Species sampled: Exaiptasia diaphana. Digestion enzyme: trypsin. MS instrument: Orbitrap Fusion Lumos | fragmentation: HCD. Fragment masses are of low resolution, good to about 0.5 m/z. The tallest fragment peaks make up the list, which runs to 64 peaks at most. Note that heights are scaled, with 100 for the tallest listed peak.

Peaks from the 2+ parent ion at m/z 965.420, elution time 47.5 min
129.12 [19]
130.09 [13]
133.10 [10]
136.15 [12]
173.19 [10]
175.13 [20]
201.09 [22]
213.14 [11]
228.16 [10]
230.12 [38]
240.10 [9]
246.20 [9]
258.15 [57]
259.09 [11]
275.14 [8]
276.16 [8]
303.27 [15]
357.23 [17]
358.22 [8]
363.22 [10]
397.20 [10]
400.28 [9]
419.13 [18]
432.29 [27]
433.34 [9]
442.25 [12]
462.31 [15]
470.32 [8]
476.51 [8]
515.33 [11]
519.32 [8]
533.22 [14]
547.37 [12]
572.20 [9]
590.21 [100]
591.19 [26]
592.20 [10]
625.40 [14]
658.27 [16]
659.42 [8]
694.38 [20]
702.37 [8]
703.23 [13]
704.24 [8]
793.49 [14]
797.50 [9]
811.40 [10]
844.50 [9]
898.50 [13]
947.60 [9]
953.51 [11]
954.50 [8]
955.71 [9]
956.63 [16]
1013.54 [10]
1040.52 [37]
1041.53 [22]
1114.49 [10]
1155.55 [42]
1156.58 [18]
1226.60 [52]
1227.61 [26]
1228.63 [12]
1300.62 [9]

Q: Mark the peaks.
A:
ion	m/z
y2 +VK	246.20
y4 +SE	462.31
y5 +Y	625.40
y6 +W	811.40
y7 +S	898.50
y8 +D	1013.54
y9 +T	1114.49
y11 +DA	1300.62
b1 +[Carbamidomethyl]-A	129.12
b2 +E	258.15
b3 +V	357.23
b5 +TG	515.33
y2-H2O	228.16
b2-H2O	240.10
a2	230.12
precursor-H2O 2+	956.63
Imm-Y	136.15

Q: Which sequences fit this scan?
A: [Carbamidomethyl]-AEVTGDDATDSWYSEVK
Certainty: good, 85%

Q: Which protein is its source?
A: SCP domain-containing protein (A0A913YWY9), residues 136 to 152; it is shared, with other genes numbering 1.

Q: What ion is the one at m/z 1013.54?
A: The ion y8 gives the peak at m/z 1013.54; it corresponds to the last 8 residues (DSWYSEVK), charge 1+.

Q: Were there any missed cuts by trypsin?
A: No.

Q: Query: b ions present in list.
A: b1, b2, b3 and b5.